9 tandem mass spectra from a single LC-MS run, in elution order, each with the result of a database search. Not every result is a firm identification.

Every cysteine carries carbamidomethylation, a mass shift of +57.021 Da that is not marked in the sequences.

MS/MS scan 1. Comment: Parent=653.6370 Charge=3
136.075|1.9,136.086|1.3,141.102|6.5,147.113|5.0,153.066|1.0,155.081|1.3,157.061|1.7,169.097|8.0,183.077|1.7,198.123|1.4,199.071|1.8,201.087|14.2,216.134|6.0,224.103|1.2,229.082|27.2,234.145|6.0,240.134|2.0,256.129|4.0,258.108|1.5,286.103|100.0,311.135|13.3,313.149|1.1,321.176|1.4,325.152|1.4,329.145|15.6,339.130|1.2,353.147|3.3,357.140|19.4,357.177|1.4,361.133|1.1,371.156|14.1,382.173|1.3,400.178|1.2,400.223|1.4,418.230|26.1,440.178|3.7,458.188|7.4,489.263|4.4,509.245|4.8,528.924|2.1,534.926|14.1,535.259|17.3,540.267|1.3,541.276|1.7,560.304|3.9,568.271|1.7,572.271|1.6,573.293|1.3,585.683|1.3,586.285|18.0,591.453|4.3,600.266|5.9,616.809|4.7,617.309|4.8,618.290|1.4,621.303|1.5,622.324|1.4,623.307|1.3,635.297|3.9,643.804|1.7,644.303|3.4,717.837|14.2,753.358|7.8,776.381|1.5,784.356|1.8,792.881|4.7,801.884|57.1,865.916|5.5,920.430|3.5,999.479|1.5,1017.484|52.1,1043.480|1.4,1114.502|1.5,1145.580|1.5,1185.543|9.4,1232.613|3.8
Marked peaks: int(AP-28) (141.102), y1 (147.113), int(PG) (155.081), int(AP) (169.097), a2 (201.087), y2-18 (216.134), b2 (229.082), y2 (234.145), int(APA) (240.134), int(PAS) (256.129), a3 (258.108), b3 (286.103), y3 (321.176), a4 (329.145), b4-18 (339.130), b4 (357.140), int(ASDS) (361.133), int(PASD) (371.156), y4-18 (400.223), y4 (418.230), int(PASDS) (458.188), y5 (489.263), y11^2+ (509.245), y6 (560.304), y12^2+ (573.293), int(PASDSK) (586.285), y13^2+ (616.809), y13^2+ isotope (617.309), y15^2+ (717.837), y16^2+ (753.358), y8 (776.381), y17-18^2+ (792.881), y17^2+ (801.884), y19^2+ (865.916), y10 (920.430), y11-18 (999.479), y11 (1017.484), y12 (1145.580), y13 (1232.613)
Rank 1: (+26)-SDGAPASDSKPGSSEAAPSSK
Posterior probability: 85%
Other contenders: something else, 15%
Precursor mass error: +1.4 ppm; From protein: Brain acid soluble protein 1 (BASP1, P80723)

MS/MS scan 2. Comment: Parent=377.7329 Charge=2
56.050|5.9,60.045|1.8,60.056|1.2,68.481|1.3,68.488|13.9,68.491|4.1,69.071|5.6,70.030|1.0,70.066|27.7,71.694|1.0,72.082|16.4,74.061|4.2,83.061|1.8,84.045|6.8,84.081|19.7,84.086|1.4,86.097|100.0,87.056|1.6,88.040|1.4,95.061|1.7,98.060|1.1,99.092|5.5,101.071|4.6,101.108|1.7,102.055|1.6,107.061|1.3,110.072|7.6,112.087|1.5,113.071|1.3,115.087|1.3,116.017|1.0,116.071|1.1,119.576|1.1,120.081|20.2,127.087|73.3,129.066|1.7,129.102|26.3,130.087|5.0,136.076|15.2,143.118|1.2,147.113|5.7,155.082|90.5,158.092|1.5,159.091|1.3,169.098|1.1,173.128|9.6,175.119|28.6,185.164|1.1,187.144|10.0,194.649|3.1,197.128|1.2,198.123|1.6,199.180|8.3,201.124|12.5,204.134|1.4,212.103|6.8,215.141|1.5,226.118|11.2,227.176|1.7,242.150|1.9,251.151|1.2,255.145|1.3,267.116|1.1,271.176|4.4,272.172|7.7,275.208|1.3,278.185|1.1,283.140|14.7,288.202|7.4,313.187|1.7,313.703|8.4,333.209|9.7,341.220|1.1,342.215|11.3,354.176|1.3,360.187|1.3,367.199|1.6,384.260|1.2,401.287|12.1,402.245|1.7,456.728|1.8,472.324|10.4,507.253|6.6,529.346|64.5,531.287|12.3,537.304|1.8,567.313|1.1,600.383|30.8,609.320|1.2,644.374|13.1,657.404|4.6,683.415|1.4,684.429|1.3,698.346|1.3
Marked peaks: a1 (70.066), imm L/I (86.097), b1 (98.060), int(GA-28) (101.071), imm R-17 (112.087), a2 (127.087), int(GA) (129.066), b2 (155.082), y1-17 (158.092), y1 (175.119), a3 (198.123), int(LL-28) (199.180), b3 (226.118), int(LL) (227.176), int(GAL) (242.150), a4 (255.145), y2-17 (271.176), b4 (283.140), y2 (288.202), int(AGAL) (313.187), b5 (354.176), y3-17 (384.260), y3 (401.287), y4 (472.324), y5 (529.346), y6 (600.383), y7 (657.404)
Rank 1: (+26)-AGAGALLR
Posterior probability: 90%
Precursor mass error: +2.0 ppm; From protein: Peripherin (PRPH, P41219)

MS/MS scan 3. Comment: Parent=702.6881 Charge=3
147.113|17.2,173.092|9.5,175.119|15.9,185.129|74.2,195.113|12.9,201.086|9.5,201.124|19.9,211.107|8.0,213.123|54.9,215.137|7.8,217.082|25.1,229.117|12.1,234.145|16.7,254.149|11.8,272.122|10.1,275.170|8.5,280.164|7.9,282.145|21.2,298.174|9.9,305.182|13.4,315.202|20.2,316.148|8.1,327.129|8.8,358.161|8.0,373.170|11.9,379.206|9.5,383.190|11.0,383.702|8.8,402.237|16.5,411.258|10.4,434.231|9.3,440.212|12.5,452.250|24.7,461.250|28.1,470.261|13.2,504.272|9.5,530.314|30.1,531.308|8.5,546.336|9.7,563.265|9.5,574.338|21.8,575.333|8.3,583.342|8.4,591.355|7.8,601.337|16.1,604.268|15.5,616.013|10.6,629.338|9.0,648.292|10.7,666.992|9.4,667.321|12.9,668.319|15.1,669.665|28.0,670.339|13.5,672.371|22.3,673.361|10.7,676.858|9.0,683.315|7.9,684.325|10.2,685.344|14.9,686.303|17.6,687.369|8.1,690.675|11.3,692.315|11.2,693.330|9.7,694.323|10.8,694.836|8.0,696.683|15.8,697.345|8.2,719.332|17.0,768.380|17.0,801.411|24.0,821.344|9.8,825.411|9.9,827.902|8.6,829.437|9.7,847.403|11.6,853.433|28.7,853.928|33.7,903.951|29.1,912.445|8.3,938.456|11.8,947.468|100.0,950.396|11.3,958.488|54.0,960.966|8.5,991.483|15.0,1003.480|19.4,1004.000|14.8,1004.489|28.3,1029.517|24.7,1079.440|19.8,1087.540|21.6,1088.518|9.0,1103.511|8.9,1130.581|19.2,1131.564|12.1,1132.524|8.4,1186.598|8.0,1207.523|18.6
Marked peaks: y1 (147.113), a2 (185.129), b2-18 (195.113), b2 (213.123), y2 (234.145), b3-18 (282.145), y3 (305.182), b4-18 (383.190), y4 (434.231), b5-18 (440.212), y5 (563.265), y10^2+ (604.268), y11^2+ (668.319), y6 (692.315), prec-18^3+ (696.683), y13^2+ (768.380), y7 (821.344), b15-18^2+ (827.902), y15^2+ (853.433), y15^2+ isotope (853.928), y16^2+ (903.951), y17-18^2+ (938.456), y17^2+ (947.468), y8 (950.396), y9 (1079.440), y10 (1207.523)
Rank 1: (+26)-VSSTGLSLKKEEEEEEASK
Posterior probability: 75%
Other contenders: something else, 25%

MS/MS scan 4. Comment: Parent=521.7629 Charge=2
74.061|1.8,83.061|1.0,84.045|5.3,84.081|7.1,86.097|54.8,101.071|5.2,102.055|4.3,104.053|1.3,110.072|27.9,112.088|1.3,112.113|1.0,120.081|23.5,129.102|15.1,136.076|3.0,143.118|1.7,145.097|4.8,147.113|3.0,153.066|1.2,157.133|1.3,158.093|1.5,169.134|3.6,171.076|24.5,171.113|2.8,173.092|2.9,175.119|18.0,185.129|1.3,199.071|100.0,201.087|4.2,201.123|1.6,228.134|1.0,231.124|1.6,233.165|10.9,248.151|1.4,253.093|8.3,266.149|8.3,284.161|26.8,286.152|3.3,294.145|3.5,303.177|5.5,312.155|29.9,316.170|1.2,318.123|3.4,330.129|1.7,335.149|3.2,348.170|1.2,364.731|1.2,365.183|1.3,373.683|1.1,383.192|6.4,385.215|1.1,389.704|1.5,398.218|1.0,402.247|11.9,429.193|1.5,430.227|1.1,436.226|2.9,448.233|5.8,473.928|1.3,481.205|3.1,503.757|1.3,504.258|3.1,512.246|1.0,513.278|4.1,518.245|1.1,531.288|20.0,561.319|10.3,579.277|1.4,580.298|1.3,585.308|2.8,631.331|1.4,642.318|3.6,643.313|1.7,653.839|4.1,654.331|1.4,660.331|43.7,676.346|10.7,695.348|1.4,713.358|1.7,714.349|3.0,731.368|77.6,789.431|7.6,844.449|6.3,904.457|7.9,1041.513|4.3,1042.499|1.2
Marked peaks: imm E-18 (84.045), imm L/I (86.097), imm Q (101.071), imm E (102.055), imm R-17 (112.088), int(GL-28) (143.118), int(LA-28) (157.133), y1-17 (158.093), a2 (171.076), int(GL) (171.113), int(AE-28) (173.092), y1 (175.119), int(LA) (185.129), b2 (199.071), int(AE) (201.087), int(VQ) (228.134), y4^2+ (266.149), a3 (284.161), y2-17 (286.152), b3-18 (294.145), y2 (303.177), b3 (312.155), int(AEE) (330.129), b4-18 (365.183), b4 (383.192), y3-17 (385.215), y3 (402.247), y4-18 (513.278), y4 (531.288), y5-18 (642.318), y5 (660.331), y6-18 (713.358), y6-17 (714.349), y6 (731.368), y7 (844.449)
Rank 1: (+26)-DGLAEEVQR
Posterior probability: 85%
Other contenders: something else, 15%
Precursor mass error: +2.1 ppm

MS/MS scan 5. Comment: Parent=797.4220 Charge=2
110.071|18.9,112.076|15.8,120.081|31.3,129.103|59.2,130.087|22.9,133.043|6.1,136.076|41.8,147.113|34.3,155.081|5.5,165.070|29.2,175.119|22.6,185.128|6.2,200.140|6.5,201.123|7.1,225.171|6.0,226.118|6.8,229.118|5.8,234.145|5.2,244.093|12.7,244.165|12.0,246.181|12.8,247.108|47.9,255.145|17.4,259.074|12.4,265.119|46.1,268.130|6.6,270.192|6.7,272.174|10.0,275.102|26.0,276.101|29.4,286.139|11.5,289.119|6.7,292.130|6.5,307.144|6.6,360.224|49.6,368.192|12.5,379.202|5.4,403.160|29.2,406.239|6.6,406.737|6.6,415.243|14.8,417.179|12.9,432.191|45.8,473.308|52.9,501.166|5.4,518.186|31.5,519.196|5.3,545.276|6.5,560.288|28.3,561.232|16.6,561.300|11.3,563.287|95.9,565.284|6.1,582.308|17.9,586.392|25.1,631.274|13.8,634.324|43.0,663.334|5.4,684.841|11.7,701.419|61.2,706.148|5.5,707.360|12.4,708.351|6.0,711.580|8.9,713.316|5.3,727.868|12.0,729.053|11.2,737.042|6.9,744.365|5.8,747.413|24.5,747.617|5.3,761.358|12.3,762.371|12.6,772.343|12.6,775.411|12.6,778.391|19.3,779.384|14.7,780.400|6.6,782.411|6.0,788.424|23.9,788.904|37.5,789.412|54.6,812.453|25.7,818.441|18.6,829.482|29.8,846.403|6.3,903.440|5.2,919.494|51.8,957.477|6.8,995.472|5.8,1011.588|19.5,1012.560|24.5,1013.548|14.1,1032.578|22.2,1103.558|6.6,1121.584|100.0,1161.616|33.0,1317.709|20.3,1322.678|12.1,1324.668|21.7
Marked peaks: y1-18 (129.103), y1-17 (130.087), y1 (147.113), b2-17 (259.074), b2 (276.101), y3 (379.202), y5-18 (545.276), y5 (563.287), y6 (634.324), y7 (747.413), b9-18 (1012.560)
Rank 1: M(ox)QKEIVTLAPSTMK at M+1
Posterior probability: 65%
Other contenders: something else, 35%

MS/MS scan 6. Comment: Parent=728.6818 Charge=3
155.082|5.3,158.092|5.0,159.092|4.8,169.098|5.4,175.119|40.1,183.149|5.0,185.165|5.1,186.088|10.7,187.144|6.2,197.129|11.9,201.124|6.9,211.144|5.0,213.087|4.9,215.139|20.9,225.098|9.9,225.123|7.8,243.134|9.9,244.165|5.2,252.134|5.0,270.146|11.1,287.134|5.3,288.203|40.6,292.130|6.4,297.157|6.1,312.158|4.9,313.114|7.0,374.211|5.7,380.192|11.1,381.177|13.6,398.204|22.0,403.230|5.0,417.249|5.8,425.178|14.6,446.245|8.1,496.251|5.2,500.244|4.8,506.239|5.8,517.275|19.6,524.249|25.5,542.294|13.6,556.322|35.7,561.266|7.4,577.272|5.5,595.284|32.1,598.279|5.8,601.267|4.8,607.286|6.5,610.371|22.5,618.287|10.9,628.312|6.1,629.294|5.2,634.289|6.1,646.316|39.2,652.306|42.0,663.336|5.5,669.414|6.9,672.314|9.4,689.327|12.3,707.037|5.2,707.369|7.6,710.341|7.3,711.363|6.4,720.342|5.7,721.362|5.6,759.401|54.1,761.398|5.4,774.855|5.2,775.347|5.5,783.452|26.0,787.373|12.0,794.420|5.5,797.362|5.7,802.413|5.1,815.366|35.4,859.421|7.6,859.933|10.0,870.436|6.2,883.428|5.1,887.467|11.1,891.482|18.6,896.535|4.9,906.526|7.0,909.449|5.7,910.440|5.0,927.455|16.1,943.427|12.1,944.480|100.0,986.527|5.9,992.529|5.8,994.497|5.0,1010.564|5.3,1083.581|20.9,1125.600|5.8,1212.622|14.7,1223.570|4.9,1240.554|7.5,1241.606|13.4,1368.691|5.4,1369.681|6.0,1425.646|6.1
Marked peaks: y1-17 (158.092), y1 (175.119), int(GQ) (186.088), int(SI) (201.124), int(LE-28) (215.139), b2 (225.098), int(LE-18) (225.123), int(LE) (243.134), y2 (288.203), int(YQ) (292.130), int(QD(-h2o)S) (313.114), y3 (403.230), b4 (425.178), a5 (496.251), y4-17 (500.244), b5-18 (506.239), y4 (517.275), b5 (524.249), b6-18 (577.272), b6 (595.284), y5-18 (628.312), y5-17 (629.294), b7-18 (634.289), y5 (646.316), b7 (652.306), y6 (759.401), a8 (787.373), b8-18 (797.362), b8 (815.366), y7-17 (870.436), y7 (887.467), y8-17 (927.455), b9 (943.427), y8 (944.480), b12 (1240.554), y11 (1241.606), y12 (1369.681), b14 (1425.646)
Rank 1: HSAEVAGYQD(-h2o)SIGQLENDLR
Posterior probability: 70%
Other contenders: HSAEVAGYQDS(-h2o)IGQLENDLR, 20%
From protein: Alpha-internexin (INA, Q16352)

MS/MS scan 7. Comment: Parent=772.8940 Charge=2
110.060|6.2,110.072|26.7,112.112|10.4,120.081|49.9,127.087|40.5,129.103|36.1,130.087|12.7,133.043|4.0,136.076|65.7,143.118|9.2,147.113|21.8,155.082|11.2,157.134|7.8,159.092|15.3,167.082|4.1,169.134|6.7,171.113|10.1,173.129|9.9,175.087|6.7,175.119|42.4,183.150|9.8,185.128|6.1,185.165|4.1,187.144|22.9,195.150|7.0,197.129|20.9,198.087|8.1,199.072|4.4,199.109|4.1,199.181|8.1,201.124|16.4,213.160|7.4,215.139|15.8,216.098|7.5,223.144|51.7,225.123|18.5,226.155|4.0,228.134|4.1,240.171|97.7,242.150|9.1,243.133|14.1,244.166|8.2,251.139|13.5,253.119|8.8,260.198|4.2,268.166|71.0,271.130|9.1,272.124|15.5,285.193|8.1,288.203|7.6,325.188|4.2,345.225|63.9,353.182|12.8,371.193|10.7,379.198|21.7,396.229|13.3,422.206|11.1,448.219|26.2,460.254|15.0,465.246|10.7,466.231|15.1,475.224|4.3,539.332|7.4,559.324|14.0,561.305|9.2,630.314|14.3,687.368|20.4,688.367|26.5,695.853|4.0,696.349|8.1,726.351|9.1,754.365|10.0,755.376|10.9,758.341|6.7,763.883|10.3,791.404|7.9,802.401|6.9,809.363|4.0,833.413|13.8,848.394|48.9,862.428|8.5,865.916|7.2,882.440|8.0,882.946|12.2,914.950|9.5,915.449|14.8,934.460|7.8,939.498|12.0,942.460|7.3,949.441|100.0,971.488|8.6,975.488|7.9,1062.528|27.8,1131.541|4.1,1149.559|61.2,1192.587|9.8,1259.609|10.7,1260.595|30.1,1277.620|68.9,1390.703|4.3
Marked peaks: a1 (127.087), imm C(cam) (133.043), int(GL-28) (143.118), b1 (155.082), int(GL) (171.113), int(SL-28) (173.129), y1 (175.119), int(LT-28) (187.144), int(LT-18) (197.129), int(QS-18) (198.087), int(SL) (201.124), int(LT) (215.139), int(QS) (216.098), a2 (240.171), int(IQ) (242.150), b2-17 (251.139), b2 (268.166), int(VDG) (272.124), y2 (288.203), y3 (345.225), b3-17 (379.198), b3 (396.229), y4 (460.254), b4-18 (465.246), b4-17 (466.231), y8^2+ (475.224), y5 (559.324), y11-18^2+ (630.314), y6 (688.367), y12^2+ (695.853), prec-18^2+ (763.883), y7 (848.394), y8 (949.441), y9 (1062.528), y10-18 (1131.541), y10 (1149.559), y11-18 (1259.609), y11-17 (1260.595), y11 (1277.620), y12 (1390.703)
Rank 1: (+26)-QIQSLTCEVDGLR
Posterior probability: 85%
Other contenders: something else, 15%
Precursor mass error: +4.5 ppm

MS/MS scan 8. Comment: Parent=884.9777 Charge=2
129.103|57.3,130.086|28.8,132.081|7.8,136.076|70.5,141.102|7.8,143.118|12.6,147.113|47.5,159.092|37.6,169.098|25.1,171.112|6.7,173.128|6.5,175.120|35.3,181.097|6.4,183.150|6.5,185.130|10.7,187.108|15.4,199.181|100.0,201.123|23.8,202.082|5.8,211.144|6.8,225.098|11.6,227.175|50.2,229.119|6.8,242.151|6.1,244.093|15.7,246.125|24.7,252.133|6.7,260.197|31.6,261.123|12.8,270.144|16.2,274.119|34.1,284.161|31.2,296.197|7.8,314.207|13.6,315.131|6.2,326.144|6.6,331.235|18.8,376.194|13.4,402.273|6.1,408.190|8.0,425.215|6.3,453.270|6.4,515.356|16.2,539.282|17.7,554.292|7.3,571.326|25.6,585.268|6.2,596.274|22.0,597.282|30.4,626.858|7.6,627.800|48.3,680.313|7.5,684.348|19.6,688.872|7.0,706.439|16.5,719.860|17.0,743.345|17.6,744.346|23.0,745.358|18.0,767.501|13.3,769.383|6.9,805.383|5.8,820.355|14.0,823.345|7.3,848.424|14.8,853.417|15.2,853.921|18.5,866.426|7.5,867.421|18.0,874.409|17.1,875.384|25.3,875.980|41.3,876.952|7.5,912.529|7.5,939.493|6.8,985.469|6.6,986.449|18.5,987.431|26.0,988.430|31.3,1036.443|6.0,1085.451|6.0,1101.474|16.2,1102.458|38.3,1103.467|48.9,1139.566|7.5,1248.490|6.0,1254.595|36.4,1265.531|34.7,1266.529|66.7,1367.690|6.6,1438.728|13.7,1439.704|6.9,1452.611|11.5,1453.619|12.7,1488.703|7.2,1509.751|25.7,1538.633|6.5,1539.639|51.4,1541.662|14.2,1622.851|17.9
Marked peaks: y1-18 (129.103), y1-17 (130.086), y1 (147.113), a2 (242.151), b2-18 (252.133), y2 (260.197), b2 (270.144), y3-17 (314.207), y3 (331.235), y4 (402.273), y5 (515.356), b11^2+ (627.800), b12^2+ (684.348), b13^2+ (719.860), b6 (769.383), prec-18^2+ (875.980), b8 (939.493), b10 (1139.566), b11 (1254.595), b12 (1367.690), b13 (1438.728), b14 (1509.751), b15 (1622.851)
Rank 1: (ac)-VQVERDGLAEDLAALK
Posterior probability: 75%
Other contenders: something else, 25%

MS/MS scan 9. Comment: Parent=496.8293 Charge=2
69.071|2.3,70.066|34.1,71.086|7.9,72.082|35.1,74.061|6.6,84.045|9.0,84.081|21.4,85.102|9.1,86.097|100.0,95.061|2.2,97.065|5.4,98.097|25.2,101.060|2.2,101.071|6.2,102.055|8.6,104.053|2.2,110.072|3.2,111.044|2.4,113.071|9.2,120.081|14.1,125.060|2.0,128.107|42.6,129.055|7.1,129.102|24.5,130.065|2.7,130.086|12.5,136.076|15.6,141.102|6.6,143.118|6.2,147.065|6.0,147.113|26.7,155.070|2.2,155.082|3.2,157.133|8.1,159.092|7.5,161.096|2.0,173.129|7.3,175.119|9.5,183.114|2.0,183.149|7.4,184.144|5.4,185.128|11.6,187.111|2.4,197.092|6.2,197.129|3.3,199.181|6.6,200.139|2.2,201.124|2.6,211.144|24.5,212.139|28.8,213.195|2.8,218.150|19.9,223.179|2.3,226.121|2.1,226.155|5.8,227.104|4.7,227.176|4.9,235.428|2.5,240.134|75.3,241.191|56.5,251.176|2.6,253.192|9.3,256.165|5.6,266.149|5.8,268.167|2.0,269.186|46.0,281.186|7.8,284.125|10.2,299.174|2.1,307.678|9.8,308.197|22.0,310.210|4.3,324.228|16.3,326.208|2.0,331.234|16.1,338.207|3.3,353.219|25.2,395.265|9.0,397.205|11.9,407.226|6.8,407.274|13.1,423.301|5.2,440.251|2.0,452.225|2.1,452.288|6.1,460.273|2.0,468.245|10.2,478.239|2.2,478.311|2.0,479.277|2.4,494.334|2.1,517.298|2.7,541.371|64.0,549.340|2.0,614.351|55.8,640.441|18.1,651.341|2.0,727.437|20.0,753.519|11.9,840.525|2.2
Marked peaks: imm P (70.066), imm V (72.082), imm K-17 (84.081), imm L/I (86.097), a1 (98.097), y1-18 (129.102), y1-17 (130.086), y1 (147.113), int(LA-28) (157.133), int(PI-28) (183.149), int(LA) (185.128), int(VP) (197.129), int(IL-28) (199.181), y2-18 (200.139), y2-17 (201.124), int(PI) (211.144), a2 (212.139), y2 (218.150), int(IL) (227.176), b2 (240.134), int(IVP) (310.210), int(PIL) (324.228), y3 (331.234), b3 (353.219), int(PILA) (395.265), b4 (452.288), y5 (541.371), b5 (549.340), y6 (640.441), y7 (753.519)
Rank 1: (+26)-VNIVPILAK
Posterior probability: 45%
Other contenders: (+26)-VNIVPLIAK, 45%

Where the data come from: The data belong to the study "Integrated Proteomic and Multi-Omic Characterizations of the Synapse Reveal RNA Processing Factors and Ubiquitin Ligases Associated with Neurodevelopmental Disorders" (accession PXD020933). The study's record names Homo sapiens and Mus musculus. PSD fractionation (sucrose/Triton/deoxycholate) or antibody immunoprecipitation from cortex lysate; SDS-PAGE, gel slices trypsin-digested, peptides extracted, stage-tip desalting; nanoLC (EASY-nLC1200) on Q Exactive Plus Orbitrap. For digestion, trypsin was used. Fragmentation method: HCD.